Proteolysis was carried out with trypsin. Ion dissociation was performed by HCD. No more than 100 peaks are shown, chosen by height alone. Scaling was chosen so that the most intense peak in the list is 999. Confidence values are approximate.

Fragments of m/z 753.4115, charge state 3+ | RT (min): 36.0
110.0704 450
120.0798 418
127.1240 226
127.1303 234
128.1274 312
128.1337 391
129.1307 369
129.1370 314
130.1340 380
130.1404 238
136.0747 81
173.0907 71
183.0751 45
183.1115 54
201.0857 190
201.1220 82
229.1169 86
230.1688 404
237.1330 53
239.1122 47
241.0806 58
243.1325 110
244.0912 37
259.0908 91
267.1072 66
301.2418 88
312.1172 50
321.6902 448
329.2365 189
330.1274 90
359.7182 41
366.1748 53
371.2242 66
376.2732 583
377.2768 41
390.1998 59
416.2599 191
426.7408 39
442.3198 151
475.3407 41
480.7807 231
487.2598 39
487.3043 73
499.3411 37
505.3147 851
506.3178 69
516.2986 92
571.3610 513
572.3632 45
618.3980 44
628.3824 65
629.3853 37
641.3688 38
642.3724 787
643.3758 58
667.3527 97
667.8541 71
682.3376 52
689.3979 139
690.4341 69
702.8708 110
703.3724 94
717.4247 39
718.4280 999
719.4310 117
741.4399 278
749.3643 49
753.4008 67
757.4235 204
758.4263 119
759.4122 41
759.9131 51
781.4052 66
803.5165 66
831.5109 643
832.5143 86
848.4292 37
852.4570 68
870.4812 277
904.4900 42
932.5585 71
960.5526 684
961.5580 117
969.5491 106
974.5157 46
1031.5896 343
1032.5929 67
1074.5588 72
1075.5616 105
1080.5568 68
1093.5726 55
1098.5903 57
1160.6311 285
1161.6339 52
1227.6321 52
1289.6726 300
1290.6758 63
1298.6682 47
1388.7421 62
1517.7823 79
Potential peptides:
1. (+229.16)-VIEFLEAEEVEVHEK(+229.16) (99%)
PTMs: a TMT 6/10/11-plex tag on the N-terminus and a TMT 6/10/11-plex tag on K15; Molecular formula: C97[13C]8H166N20[15N]2O32; Calculated mass: 2257.2248 Da; Mass error: -5.3 ppm; Intensity explained: 84%; Precursor neutral mass: 2257.213 Da
Assigned peaks: H immonium (110.0704), F immonium (120.0798), reporter ion (127.1240), reporter ion (127.1303), reporter ion (128.1274), reporter ion (128.1337), reporter ion (129.1307), reporter ion (129.1370), reporter ion (130.1340), reporter ion (130.1404), int. EA-CO (173.0907), int. EA-H2O (183.0751), int. EA (201.0857), int. EV-CO (201.1220), int. EV (229.1169), cleaved tag (230.1688), int. VH (237.1330), int. HE-CO (239.1122), int. EE-H2O (241.0806), int. IE (243.1325), int. EE (259.0908), int. HE (267.1072), a1 (301.2418), int. EAE-H2O (312.1172), y3++ (321.6902), b1 (329.2365), int. EAE (330.1274), int. EVH (366.1748), y4++ (371.2242), y1 (376.2732), y1 M+1 (377.2768), int. IEF (390.1998), y5-H2O++ (426.7408), b2 (442.3198), y2-H2O (487.3043), y2 (505.3147), y2 M+1 (506.3178), b3 (571.3610), b3 M+1 (572.3632), y3 (642.3724), y3 M+1 (643.3758), a4 (690.4341), b4 (718.4280), b4 M+1 (719.4310), y4 (741.4399), a5 (803.5165), b5 (831.5109), b5 M+1 (832.5143), y5 (870.4812), a6 (932.5585), b6 (960.5526), b6 M+1 (961.5580), y6 (969.5491), b7 (1031.5896), b7 M+1 (1032.5929), y7 (1098.5903), b8 (1160.6311), b8 M+1 (1161.6339), y8 (1227.6321), b9 (1289.6726), b9 M+1 (1290.6758), y9 (1298.6682), b10 (1388.7421), b11 (1517.7823)